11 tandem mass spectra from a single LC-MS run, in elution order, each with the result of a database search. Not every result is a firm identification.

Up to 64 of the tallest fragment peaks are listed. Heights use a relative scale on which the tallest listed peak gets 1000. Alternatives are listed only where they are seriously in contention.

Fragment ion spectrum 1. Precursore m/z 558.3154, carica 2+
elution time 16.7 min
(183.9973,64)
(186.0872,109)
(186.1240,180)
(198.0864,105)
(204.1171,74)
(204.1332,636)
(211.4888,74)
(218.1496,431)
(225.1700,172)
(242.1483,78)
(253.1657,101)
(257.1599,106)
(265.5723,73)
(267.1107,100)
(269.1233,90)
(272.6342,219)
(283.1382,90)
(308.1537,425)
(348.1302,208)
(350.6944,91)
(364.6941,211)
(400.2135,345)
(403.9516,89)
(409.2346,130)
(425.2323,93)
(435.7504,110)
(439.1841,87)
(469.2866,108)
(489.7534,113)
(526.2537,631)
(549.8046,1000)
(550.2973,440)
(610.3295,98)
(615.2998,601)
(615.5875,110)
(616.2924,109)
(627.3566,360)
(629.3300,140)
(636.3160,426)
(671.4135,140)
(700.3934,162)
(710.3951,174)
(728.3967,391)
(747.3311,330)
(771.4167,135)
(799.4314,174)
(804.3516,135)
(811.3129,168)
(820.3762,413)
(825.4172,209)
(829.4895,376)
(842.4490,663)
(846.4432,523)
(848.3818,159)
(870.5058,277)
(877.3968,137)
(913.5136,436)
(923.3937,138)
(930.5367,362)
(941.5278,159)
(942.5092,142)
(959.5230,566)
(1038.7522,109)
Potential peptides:
1. RLQASATNVR (0.95)
Peak assignments: 549.8046 (prec-NH3²⁺) | 842.4490 (b8) | 959.5230 (y9) | 846.4432 (y8) | 728.3967 (b7) | 627.3566 (b6) | 825.4172 (b8-NH3) | 710.3951 (b7-H2O) | 941.5278 (b9) | 942.5092 (y9-NH3) | 629.3300 (y6-H2O) | 469.2866 (b4) | 257.1599 (y2-NH3) | 253.1657 (b2-NH3) | 610.3295 (b6-NH3) | 350.6944 (y7-H2O²⁺)

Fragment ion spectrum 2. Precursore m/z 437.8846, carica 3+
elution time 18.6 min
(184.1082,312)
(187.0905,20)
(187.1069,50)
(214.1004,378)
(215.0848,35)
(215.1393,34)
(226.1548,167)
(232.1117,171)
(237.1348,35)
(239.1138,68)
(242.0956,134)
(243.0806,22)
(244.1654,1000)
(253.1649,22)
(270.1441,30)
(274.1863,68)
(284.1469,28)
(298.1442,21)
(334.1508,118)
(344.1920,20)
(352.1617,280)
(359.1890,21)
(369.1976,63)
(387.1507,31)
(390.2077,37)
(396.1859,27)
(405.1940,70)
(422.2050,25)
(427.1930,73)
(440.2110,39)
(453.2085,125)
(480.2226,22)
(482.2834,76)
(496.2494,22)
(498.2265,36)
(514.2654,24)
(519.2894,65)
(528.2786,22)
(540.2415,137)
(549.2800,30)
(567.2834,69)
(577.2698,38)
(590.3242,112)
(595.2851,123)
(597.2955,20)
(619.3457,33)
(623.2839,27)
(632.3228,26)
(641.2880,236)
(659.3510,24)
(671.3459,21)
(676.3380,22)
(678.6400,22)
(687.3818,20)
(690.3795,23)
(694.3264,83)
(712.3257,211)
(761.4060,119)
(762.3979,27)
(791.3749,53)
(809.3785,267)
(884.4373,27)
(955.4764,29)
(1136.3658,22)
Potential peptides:
1. QMPATSTHVDPK (0.50)
Peak assignments: 244.1654 (y2) | 352.1617 (internal HVD) | 232.1117 (a2) | 226.1548 (y2-H2O) | 242.0956 (b2-H2O) | 453.2085 (internal THVD) | 595.2851 (internal PATSTH) | 427.1930 (internal TSTH) | 270.1441 (internal PAT) | 955.4764 (y9) | 884.4373 (y8) | 243.0806 (b2-NH3) | 359.1890 (y3)

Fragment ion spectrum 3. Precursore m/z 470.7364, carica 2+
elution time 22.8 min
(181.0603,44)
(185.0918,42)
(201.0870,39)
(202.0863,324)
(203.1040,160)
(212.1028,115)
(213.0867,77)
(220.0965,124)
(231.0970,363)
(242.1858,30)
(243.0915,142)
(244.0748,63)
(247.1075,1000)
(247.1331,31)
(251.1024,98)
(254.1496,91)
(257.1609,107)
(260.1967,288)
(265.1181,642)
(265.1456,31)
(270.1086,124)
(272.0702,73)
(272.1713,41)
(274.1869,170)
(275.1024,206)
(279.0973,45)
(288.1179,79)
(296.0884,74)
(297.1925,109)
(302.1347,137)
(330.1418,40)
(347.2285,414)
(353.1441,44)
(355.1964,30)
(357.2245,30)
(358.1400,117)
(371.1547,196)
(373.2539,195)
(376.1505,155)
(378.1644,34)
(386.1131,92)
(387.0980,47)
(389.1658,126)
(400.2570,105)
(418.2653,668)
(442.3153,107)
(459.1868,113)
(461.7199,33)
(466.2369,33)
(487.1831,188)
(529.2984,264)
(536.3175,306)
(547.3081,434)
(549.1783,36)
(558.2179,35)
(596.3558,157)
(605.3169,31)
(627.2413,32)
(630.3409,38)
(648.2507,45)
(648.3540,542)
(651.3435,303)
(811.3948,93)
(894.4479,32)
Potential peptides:
1. EYTEASLK (0.98)
Peak assignments: 418.2653 (y4) | 265.1181 (a2) | 648.3540 (y6) | 547.3081 (y5) | 347.2285 (y3) | 260.1967 (y2) | 529.2984 (y5-H2O) | 275.1024 (b2-H2O) | 376.1505 (b3-H2O) | 302.1347 (internal TEA) | 389.1658 (internal TEAS) | 270.1086 (internal EAS-H2O) | 400.2570 (y4-H2O) | 288.1179 (internal EAS) | 630.3409 (y6-H2O) | 242.1858 (y2-H2O)

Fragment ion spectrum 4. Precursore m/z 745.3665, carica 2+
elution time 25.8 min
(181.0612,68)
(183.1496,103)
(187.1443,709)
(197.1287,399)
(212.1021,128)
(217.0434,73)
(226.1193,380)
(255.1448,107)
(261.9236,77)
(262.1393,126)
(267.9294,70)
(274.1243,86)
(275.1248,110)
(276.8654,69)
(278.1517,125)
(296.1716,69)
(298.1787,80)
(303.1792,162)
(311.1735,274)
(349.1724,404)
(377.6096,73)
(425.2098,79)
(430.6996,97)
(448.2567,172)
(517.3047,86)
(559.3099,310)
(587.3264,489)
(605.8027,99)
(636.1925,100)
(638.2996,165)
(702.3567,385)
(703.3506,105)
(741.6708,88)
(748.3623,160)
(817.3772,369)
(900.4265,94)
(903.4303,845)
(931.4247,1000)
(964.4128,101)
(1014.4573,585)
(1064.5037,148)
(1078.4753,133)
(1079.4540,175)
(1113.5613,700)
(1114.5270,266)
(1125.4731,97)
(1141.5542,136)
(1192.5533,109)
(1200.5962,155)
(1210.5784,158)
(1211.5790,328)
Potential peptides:
1. VRGIC[+57.0215]C[+57.0215]GGAPLSDK (0.55)
Peak assignments: 931.4247 (b9) | 903.4303 (a9) | 1113.5613 (a11) | 349.1724 (y3) | 226.1193 (internal GAP) | 1211.5790 (b12-NH3) | 559.3099 (y5) | 1210.5784 (b12-H2O) | 1141.5542 (b11) | 262.1393 (y2) | 605.8027 (b12-H2O²⁺) | 430.6996 (b8²⁺) | 298.1787 (internal PLS) | 296.1716 (b3-NH3)

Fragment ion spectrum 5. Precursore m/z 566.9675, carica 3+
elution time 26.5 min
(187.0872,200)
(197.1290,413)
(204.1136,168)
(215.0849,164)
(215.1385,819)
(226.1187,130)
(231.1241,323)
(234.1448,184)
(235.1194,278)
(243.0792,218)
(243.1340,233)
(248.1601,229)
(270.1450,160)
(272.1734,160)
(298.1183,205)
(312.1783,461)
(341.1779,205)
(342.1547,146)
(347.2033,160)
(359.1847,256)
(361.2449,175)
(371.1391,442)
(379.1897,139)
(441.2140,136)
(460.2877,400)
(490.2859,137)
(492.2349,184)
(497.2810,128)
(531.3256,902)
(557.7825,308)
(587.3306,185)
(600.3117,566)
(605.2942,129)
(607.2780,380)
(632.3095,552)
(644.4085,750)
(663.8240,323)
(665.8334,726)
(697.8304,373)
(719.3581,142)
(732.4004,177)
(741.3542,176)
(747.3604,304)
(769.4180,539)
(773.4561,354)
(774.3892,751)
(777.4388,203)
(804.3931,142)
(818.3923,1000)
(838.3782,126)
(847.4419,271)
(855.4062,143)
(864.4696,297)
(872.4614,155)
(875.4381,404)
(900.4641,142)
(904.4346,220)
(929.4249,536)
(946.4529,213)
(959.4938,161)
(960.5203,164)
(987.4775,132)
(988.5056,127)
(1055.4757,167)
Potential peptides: unknown

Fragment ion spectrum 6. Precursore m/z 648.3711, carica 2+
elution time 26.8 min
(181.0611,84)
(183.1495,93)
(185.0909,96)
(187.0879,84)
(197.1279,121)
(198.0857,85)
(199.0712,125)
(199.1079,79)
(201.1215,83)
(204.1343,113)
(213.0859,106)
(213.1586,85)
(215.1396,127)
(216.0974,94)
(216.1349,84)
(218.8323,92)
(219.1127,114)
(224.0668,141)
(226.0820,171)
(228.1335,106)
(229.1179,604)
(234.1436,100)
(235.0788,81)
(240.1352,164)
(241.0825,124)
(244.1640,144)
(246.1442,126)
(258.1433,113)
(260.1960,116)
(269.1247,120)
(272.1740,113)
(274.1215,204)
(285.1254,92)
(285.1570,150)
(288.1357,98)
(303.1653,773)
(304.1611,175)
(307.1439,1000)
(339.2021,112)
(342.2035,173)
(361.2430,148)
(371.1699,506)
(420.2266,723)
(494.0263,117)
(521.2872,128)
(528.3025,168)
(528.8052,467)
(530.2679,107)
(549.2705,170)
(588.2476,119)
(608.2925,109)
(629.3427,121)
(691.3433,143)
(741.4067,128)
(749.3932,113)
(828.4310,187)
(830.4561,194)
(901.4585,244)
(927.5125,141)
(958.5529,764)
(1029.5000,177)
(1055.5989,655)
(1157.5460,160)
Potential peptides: no reliable match

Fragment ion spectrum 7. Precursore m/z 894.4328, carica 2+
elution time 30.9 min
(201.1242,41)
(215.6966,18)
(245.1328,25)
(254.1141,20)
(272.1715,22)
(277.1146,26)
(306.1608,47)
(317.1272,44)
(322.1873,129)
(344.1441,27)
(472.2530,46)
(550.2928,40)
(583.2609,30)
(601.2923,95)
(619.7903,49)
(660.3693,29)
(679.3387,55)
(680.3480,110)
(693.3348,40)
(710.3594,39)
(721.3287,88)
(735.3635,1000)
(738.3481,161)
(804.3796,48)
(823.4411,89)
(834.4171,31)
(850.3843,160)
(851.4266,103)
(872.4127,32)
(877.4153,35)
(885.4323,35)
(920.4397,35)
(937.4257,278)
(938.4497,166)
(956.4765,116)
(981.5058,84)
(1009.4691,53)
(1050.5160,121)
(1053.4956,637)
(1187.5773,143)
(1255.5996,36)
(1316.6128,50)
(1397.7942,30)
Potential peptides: unknown

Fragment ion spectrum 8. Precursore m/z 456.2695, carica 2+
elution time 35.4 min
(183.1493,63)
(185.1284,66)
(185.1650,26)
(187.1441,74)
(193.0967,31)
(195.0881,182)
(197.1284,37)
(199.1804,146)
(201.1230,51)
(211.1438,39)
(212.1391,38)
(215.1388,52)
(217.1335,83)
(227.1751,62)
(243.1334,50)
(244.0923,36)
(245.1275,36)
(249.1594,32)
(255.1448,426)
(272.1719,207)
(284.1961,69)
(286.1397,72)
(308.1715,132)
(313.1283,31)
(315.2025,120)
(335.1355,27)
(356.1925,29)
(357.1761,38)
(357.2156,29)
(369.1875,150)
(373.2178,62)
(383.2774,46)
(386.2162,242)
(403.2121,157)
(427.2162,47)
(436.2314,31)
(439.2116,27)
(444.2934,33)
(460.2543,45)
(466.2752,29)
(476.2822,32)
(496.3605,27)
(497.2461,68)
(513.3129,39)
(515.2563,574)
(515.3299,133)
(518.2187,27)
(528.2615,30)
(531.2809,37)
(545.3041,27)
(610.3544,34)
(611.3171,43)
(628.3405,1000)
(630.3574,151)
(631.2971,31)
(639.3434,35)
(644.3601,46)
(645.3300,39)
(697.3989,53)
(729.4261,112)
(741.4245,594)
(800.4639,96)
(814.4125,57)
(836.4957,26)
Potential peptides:
1. GIILENPR (0.95)
Peak assignments: 628.3405 (y5) | 741.4245 (y6) | 515.2563 (y4) | 255.1448 (y2-NH3) | 386.2162 (y3) | 272.1719 (y2) | 369.1875 (y3-NH3) | 199.1804 (internal II-CO) | 284.1961 (b3) | 497.2461 (y4-H2O) | 227.1751 (internal II) | 215.1388 (internal LE-CO) | 243.1334 (internal LE) | 611.3171 (y5-NH3) | 357.1761 (internal LEN) | 244.0923 (internal EN) | 836.4957 (y7-H2O)

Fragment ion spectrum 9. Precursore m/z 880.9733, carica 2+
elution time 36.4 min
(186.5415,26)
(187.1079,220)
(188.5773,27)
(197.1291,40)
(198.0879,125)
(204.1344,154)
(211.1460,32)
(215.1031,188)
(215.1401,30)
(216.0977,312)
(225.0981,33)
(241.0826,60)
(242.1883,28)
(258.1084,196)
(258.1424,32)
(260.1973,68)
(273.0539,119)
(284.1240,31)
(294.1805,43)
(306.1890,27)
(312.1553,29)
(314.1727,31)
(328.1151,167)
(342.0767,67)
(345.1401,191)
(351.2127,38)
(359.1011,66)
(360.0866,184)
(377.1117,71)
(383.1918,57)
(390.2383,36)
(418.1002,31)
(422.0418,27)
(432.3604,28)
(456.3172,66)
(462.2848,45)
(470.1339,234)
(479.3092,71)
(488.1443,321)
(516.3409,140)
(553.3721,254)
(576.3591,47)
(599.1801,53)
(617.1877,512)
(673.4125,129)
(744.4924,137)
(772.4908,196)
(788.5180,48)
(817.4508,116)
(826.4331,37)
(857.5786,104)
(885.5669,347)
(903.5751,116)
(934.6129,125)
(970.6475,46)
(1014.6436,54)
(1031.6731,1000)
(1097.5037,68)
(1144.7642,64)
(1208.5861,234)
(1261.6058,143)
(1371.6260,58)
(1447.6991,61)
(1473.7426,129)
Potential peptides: not identified

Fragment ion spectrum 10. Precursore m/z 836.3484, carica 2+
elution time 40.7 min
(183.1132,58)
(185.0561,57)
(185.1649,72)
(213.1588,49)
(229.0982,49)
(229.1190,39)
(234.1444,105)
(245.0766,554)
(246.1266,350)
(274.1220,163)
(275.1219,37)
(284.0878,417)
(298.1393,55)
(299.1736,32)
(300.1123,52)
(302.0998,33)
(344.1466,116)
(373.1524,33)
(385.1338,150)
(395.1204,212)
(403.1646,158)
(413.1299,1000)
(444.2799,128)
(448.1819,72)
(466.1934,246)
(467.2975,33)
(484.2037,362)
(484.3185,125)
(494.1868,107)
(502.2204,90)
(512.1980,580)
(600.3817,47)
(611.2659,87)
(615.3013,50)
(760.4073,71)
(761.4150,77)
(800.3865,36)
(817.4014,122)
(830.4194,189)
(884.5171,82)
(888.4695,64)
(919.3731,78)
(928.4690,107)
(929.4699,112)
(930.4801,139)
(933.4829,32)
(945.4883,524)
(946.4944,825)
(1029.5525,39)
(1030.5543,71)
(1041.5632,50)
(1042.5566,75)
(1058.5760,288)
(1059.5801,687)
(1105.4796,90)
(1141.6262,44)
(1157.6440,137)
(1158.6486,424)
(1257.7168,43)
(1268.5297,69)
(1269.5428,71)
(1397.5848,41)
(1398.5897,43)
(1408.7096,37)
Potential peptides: no confident match

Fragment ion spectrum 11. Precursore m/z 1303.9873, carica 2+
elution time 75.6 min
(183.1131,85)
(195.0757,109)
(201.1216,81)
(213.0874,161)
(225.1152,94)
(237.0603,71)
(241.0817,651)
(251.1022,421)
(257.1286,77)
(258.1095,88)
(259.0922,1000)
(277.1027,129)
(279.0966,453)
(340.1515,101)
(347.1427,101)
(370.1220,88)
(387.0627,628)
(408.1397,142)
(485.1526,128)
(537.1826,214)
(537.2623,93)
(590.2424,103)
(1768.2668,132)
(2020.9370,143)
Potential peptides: no peptide assigned

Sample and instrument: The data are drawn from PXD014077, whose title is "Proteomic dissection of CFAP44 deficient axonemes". Sample origin: Leishmania mexicana MHOM/GT/2001/U1103. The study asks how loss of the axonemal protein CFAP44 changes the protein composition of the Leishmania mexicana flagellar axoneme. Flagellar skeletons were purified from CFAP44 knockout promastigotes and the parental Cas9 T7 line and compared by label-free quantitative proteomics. Experimental condition: strain: MHOM/GT/2001/U1103 Cas9 T7; material: flagellar skeletons (axonemes) of promastigotes; genotype: parental (Cas9 T7); extract: detergent- and salt-insoluble flagellar skeleton fraction. Proteins were digested with trypsin. MS/MS on Q Exactive, fragmentation by HCD.